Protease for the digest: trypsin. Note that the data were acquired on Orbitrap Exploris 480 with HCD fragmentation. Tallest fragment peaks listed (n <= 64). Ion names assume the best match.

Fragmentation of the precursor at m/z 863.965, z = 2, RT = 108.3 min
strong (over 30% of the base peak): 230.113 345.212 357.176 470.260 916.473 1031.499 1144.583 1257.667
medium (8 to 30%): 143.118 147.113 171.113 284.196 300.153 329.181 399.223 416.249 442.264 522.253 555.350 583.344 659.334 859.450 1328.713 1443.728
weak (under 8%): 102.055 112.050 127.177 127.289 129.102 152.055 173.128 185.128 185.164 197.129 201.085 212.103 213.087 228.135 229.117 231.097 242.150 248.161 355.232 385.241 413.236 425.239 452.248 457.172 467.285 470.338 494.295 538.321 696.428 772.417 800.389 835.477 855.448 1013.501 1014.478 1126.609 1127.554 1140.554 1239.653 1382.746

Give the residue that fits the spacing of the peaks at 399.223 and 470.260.
Gap of 71.037 observed, consistent with residue mass 71.037 for alanine (A).

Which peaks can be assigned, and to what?
y1: 147.113
y2: 248.161
y3: 345.212
y4: 416.249
y6: 659.334
y7: 772.417
y8: 859.450
y9: 916.473
y10: 1031.499
y11: 1144.583
y12: 1257.667
y13: 1328.713
y14: 1443.728
b2: 171.113
b3: 284.196
b4: 399.223
b5: 470.260
b6: 583.344
b7: 696.428
y1-H2O: 129.102
y10-NH3: 1014.478
y11-NH3: 1127.554
y12-H2O: 1239.653
b5-H2O: 452.248
a2: 143.118
a5: 442.264
a6: 555.350
precursor-NH3++: 855.448
int(AI): 185.128
int(EA): 201.085
int(IN): 228.135
int(ID): 229.117
int(IDA): 300.153
int(INE): 357.176
int(IIDA): 413.236
immonium E: 102.055

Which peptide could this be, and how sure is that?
{"GIIDAILDGSINEAPTK": "high"}

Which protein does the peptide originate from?
Phosphoenolpyruvate carboxykinase (ATP) (pckA, A6LFQ4, Parabacteroides distasonis), residues 452 to 468.